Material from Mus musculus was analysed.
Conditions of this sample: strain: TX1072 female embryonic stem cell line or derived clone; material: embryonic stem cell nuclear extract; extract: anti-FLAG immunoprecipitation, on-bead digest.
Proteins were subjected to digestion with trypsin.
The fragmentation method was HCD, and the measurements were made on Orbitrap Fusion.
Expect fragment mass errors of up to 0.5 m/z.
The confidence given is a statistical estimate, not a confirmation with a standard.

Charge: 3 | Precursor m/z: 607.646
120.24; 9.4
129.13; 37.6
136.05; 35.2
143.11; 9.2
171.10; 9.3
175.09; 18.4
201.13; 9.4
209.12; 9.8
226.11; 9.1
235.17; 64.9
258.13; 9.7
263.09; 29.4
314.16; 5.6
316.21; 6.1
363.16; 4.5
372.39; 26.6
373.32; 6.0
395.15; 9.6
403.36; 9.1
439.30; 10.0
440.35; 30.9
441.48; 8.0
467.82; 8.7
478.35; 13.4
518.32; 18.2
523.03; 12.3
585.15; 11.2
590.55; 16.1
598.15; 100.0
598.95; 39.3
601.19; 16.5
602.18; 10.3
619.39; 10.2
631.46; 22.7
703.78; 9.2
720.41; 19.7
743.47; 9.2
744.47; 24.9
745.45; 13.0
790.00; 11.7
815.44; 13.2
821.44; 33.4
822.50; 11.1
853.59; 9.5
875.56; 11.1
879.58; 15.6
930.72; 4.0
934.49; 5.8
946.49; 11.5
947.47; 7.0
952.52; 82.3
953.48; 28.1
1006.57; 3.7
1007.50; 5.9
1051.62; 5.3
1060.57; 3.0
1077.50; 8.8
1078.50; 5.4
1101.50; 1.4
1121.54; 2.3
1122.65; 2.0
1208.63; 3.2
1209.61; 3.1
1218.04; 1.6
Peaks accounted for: 129.13 y1-18, 744.47 y6, 631.46 y5, 518.32 y4, 815.44 b7, 745.45 y6 13C, 790.00 y13^2, 946.49 b8, 875.56 y7, 258.13 y2-17, 403.36 y3, 226.11 b2-17, 1077.50 b9, 947.47 b8 13C, 316.21 y5^2, 1078.50 b9 13C, 1006.57 y8, 1208.63 y10, 1060.57 b9-17, 1121.54 y9, 1122.65 y9 13C
Best hit: NKEQLSDMMILDKQK, 99%
Formula: C76H133N21O26S2
Calculated mass: 1819.9172 Da
Matched intensity: 23%
Cleavages seen: 9 of 14
Protein: IQ motif containing GTPase activating protein 3 (Iqgap3, F8VQ29)
Residues: 927-941
Protein's organism: Mus musculus
Measured neutral mass: 1819.916 Da
Order not fixed by the main ion series: N1-K2, E3-L5, K13-K15